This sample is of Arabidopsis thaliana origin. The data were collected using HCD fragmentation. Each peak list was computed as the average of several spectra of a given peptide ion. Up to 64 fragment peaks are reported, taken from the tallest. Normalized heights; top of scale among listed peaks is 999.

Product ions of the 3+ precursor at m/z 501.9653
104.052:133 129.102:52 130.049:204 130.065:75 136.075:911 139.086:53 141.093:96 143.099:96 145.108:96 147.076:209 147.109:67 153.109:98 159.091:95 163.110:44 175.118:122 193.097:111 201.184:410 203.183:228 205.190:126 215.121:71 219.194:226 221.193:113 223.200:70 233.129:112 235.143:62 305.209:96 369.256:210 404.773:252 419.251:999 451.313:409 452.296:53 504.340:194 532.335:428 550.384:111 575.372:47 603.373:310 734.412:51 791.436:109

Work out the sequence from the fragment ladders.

Neutral precursor mass: 1502.874 Da, from m/z 501.9653 at charge 3+.

From a start of one proton (1.007), the b ions read from the N-terminal end:
b1 419.251: +418.244 = N with the terminal +304.21
b2 532.335: +113.084 = L/I
b3 603.373: +71.038 = A
b4 734.412: +131.039 = M
b5 791.436: +57.024 = G
(MH+ - H2O) less the final b ion: 694.43 = a gap (residues unknown)

These singly charged ions give only part of the sequence: (itraq8)-NLAMG<694.43>. Mass does not tell L from I, so L stands for either.

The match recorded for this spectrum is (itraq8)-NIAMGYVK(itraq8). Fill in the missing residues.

YVK(itraq8) weighs 694.432, for the gap of 694.43.
Peptide mass: 1502.874 Da (calculated).

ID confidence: firm
Fragment matches: 104.052 -> Imm-M | 136.075 -> Imm-Y | 305.209 -> intact tag | 419.251 -> b1+ | 451.313 -> y1+ | 504.340 -> a2+ | 532.335 -> b2+ | 550.384 -> y2+ | 575.372 -> a3+ | 603.373 -> b3+ | 734.412 -> b4+ | 791.436 -> b5+